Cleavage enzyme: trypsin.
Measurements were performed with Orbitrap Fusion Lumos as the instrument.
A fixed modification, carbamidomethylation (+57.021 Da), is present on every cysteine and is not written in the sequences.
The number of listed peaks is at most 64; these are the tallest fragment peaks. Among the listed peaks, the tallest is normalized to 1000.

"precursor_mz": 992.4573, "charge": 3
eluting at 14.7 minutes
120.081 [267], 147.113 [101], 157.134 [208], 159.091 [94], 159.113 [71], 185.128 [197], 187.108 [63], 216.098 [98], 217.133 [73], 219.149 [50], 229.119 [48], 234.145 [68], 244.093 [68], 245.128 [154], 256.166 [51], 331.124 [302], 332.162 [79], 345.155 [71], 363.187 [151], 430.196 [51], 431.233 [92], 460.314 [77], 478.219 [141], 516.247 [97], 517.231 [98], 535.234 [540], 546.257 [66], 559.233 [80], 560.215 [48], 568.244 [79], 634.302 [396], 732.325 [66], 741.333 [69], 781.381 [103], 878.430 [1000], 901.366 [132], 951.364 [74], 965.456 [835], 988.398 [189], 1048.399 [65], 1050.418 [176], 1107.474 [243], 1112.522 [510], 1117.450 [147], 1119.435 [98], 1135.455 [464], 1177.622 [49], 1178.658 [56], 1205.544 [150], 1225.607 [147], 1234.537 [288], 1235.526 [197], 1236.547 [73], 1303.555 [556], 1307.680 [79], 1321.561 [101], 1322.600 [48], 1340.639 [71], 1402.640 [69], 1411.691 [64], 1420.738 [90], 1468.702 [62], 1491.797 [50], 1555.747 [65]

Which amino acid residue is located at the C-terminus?
K = lysine.

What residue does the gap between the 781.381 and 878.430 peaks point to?
The spacing of 97.049 matches proline (P), whose residue mass is 97.053.

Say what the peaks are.
147.113 [y1 +K], 363.187 [y3 +SE], 478.219 [y4 +D], 535.234 [y5 +G], 634.302 [y6 +V], 781.381 [y7 +F], 878.430 [y8 +P], 965.456 [y9 +S], 1112.522 [y10 +F], 1225.607 [y11 +L], 1340.639 [y12 +D], 1411.691 [y13 +A], 1468.702 [y14 +G], 1555.747 [y15 +S], 185.128 [b2 +AL], 256.166 [b3 +A], 741.333 [b7], 901.366 [b8 +C], 988.398 [b9 +S], 1135.455 [b10 +F], 568.244 [b10^2], 1234.537 [b11 +V], 1321.561 [b12 +S], 517.231 [y5-H2O], 1117.450 [b10-H2O], 559.233 [b10-H2O^2], 1303.555 [b12-H2O], 1402.640 [b13-H2O], 157.134 [a2], 1107.474 [a10], 159.113 [int(VS-CO)], 187.108 [int(VS)], 216.098 [int(SGA)], 217.133 [int(PF-CO)], 229.119 [int(DL)], 244.093 [int(GAD)], 245.128 [int(PF)], 331.124 [int(SGAD)], 332.162 [int(FSP)], 516.247 [int(PFVGD)], 120.081 [immonium F]

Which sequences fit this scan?
ALATSCHCSFVSVSGADLFSPFVGDSEK - 99%

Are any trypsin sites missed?
None were missed.

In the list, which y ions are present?
y1, y3, y4, y5, y6, y7, y8, y9, y10, y11, y12, y13, y14 and y15.